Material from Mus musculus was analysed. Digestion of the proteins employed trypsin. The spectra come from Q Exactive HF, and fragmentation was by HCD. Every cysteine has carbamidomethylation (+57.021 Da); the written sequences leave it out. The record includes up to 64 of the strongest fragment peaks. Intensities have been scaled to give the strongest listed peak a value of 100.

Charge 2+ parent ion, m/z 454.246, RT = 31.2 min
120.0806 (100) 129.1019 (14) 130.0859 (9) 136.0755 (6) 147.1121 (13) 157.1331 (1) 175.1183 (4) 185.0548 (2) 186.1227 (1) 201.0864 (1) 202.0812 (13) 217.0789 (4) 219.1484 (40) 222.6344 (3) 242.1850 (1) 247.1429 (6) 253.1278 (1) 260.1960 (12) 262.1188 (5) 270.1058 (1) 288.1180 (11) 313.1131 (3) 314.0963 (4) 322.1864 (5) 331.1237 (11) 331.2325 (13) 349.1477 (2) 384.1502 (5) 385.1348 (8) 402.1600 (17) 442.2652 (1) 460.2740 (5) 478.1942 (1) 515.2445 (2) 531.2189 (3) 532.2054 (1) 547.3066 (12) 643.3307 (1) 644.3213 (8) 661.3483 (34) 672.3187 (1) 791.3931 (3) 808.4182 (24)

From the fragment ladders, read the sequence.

At charge 2+, a precursor m/z of 454.246 gives a neutral mass of 906.477 Da.

y series, read from the C-terminus, beginning at water plus a proton (19.018):
y1 147.1121: +128.0943 = K
y2 260.1960: +113.0839 = L/I
y3 331.2325: +71.0365 = A
y4 460.2740: +129.0415 = E
y5 547.3066: +87.0326 = S
y6 661.3483: +114.0417 = N
y7 808.4182: +147.0699 = F
Interval from the last y ion to the full peptide (MH+): 99.07 = V

The peptide in the match is VFNSEALK, at 906.481 Da by calculation. The mass differences alone cannot distinguish L from I.

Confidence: near certain
Fragment annotation:
120.08  imm F
129.10  y1-H2O
130.09  y1-NH3
147.11  y1
201.09  internal-EA
202.08  internal-NS
217.08  internal-SE
219.15  a2
242.19  y2-H2O
247.14  b2
260.20  y2
262.12  internal-FN
270.11  internal-SEA-H2O
288.12  internal-SEA
313.11  internal-NSE-H2O
331.12  internal-NSE
331.23  y3
349.15  internal-FNS
402.16  internal-NSEA
442.27  y4-H2O
460.27  y4
478.19  internal-FNSE
547.31  y5
644.32  y6-NH3
661.35  y6
791.39  y7-NH3
808.42  y7